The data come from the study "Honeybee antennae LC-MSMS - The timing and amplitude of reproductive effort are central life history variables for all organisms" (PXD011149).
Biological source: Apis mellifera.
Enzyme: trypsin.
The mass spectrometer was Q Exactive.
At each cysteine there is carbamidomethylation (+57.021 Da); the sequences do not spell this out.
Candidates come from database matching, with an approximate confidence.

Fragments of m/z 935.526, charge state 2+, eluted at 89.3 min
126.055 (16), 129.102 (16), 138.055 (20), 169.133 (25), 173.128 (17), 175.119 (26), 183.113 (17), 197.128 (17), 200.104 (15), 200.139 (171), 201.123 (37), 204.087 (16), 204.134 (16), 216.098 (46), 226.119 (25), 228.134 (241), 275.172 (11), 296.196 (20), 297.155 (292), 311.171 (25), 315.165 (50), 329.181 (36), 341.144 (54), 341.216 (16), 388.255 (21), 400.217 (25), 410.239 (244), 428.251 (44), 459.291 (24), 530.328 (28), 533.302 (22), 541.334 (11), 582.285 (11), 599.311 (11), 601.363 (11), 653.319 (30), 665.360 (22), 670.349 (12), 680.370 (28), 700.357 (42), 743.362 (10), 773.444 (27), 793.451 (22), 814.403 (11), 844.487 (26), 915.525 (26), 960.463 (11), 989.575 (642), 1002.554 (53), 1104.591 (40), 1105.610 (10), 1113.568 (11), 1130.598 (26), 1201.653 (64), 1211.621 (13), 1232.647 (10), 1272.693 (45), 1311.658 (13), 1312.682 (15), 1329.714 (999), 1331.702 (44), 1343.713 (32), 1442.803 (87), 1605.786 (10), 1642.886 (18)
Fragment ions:
175.119 y1 +R
533.302 y5
680.370 y6 +F
793.451 y7 +L
989.575 y9 +PV
1104.591 y10 +D
1232.647 y11 +Q
1329.714 y12 +P
665.360 y12++
1442.803 y13 +I
228.134 b2 +NI
315.165 b3 +S
428.251 b4 +I
541.334 b5 +I
1312.682 y12-NH3
297.155 b3-H2O
410.239 b4-H2O
200.139 a2
169.133 internal PV-CO
173.128 internal IS-CO
183.113 internal IS-H2O
197.128 internal PV
201.123 internal IS
226.119 internal PQ
341.144 internal PQD
Best hit: NISIIPQDPVLFSGTLR
Confidence: confident
Modified residues: none; Monoisotopic mass: 1869.0360 Da; Backbone bonds with an ion: 11 of 16; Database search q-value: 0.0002; Measured neutral mass: 1869.037 Da; Order not shown by the fragments: N1-I2, P9-V10, S13-L16
Probable co-eluting peptide: NTLAQAAAQSAATAAAALAGK/2 at m/z 936.00, with y2 204.134, b2 216.098, y3 275.172, b3 329.181, y4 388.255, b4 400.217, y5 459.291, y6 530.328, b6 599.311, y7 601.363, b7 670.349, y9 773.444, y10 844.487, y11 915.525, y12 1002.554, y14 1201.653, y15 1272.693